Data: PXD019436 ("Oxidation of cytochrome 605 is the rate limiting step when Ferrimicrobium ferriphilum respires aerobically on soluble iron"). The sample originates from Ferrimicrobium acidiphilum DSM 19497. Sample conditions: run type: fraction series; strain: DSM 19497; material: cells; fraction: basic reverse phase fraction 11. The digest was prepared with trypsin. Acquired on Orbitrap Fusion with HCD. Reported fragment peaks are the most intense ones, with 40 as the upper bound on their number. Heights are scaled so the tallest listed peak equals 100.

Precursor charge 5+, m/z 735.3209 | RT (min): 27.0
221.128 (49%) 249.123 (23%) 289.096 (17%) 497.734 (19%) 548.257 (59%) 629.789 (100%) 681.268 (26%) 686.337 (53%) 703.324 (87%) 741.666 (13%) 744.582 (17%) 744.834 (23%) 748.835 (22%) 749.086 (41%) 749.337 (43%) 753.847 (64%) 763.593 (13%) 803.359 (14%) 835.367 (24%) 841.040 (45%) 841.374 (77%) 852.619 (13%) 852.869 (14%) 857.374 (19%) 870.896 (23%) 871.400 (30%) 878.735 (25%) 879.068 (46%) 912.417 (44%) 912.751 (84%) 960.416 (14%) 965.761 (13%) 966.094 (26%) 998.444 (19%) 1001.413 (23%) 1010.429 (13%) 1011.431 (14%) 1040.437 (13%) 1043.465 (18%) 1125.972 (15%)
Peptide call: TFC[Carbamidomethyl]QSGPC[Carbamidomethyl]TINNAHNTESFTFYTGNHPHNYR
How sure: strong, 90%
Modified residues: carbamidomethylation on C3 and carbamidomethylation on C8
Formula: C158H222N48O51S2
Monoisotopic mass: 3671.5695 Da
Error: -0.4 ppm
Intensity explained: 73%
Cleavages seen: 13 of 30
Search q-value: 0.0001
Source protein: Uncharacterized protein (FEAC_24950, A0A0D8FU75)
Location: 163-193
Residues whose order the peaks leave open: T1-F2, C3-G6, N11-E17, S18-F19, G24-H26, P27-R31
Fragment ions: 629.789 y10^2+, 703.324 y11^2+, 912.751 y23^3+ 13C, 841.374 y21^3+ 13C, 753.847 y12^2+, 548.257 y9^2+, 686.337 y5, 221.128 a2, 879.068 y22^3+ 13C, 841.040 y21^3+, 912.417 y23^3+, 871.400 y14^2+ 13C, 966.094 y24^3+ 13C, 681.268 b6, 878.735 y22^3+, 249.123 b2, 1001.413 b18-H2O^2+, 870.896 y14^2+, 497.734 y8^2+, 289.096 internal C[Carbamidomethyl]Q, 1125.972 b20-NH3^2+, 965.761 y24^3+